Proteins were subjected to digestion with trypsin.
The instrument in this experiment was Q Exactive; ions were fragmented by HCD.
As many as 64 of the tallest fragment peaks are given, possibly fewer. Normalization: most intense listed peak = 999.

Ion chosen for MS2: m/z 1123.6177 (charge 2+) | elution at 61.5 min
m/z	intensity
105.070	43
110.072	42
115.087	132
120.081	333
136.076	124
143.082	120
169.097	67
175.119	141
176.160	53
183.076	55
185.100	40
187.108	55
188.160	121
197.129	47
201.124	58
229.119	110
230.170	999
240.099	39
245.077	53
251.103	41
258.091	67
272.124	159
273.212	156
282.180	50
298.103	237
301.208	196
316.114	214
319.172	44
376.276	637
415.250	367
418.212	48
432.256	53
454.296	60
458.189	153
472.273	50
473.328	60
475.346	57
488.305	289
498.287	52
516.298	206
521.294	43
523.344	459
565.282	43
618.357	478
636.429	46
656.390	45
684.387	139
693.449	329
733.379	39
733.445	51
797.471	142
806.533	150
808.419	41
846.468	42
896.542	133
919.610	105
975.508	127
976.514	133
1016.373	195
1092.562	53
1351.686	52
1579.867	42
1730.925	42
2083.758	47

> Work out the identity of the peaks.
[(175.12, "y1 +R"), (319.17, "y3 +GS"), (432.26, "y4 +L"), (618.36, "y6 +SV"), (733.38, "y7 +D"), (846.47, "y8 +I"), (975.51, "y9 +E"), (1730.93, "y16"), (301.21, "b1 +(+229.16)-A"), (415.25, "b2 +N"), (516.30, "b3 +T"), (684.39, "b5 +PA"), (797.47, "b6 +L"), (896.54, "b7 +V"), (498.29, "b3-H2O"), (273.21, "a1"), (488.31, "a3"), (656.39, "a5"), (282.18, "internal PAL"), (120.08, "Imm-F"), (230.17, "cleaved tag"), (976.51, "y9 iso1")]

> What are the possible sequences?
(+229.16)-ANTPALVFLDEIDSVLGSR [99%]

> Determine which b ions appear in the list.
b1, b2, b3, b5, b6 and b7.

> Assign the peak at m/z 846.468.
Assignment for m/z 846.468: y8, i.e. the last 8 residues (IDSVLGSR), charge 1+.

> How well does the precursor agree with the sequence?
The mass error is +2.3 ppm, as the calculated m/z is 1123.6151.

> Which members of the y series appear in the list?
y1, y3, y4, y6, y7, y8, y9 and y16.